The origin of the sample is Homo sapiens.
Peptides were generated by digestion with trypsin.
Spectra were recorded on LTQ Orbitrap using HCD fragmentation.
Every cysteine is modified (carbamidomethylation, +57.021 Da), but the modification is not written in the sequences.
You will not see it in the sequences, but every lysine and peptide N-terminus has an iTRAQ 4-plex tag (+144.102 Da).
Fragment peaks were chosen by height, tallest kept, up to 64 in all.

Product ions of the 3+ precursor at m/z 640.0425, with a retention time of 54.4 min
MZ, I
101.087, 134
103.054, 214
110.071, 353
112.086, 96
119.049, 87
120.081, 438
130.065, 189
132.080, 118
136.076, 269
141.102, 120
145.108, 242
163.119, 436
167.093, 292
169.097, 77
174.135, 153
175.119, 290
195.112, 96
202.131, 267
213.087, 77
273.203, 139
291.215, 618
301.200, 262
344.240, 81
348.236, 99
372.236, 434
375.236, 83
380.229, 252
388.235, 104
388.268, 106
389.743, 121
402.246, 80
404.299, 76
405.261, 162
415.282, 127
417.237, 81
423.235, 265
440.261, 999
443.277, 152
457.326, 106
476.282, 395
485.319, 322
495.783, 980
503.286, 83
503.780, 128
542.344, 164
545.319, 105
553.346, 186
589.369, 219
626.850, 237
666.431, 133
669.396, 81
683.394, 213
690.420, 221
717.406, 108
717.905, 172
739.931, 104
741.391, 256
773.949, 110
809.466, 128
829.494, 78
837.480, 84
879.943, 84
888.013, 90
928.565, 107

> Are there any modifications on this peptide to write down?
No modifications to list.

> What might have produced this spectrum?
1) GVALHRPDVYLLPPAR (almost certain)

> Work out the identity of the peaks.
110.071 Imm-H, 112.086 Imm-R-NH3, 136.076 Imm-Y, 141.102 internal PA-CO, 145.108 intact tag, 169.097 internal PA, 174.135 a1, 175.119 y1, 195.112 internal PP, 202.131 b1, 213.087 internal PD, 273.203 a2, 301.200 b2, 344.240 a3, 372.236 b3, 389.743 b6 2+, 423.235 y4-NH3, 440.261 y4, 457.326 a4, 485.319 b4, 495.783 b8 2+, 545.319 b9 2+, 553.346 y5, 626.850 b10 2+, 666.431 y6, 683.394 b11 2+, 717.406 y12 2+, 717.905 y12 2+ isotope, 739.931 b12 2+, 773.949 y13 2+, 809.466 y14 2+, 829.494 y7, 928.565 y8

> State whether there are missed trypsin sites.
The peptide contains none.

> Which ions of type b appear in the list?
b1, b2, b3, b4, b6, b8, b9, b10, b11 and b12.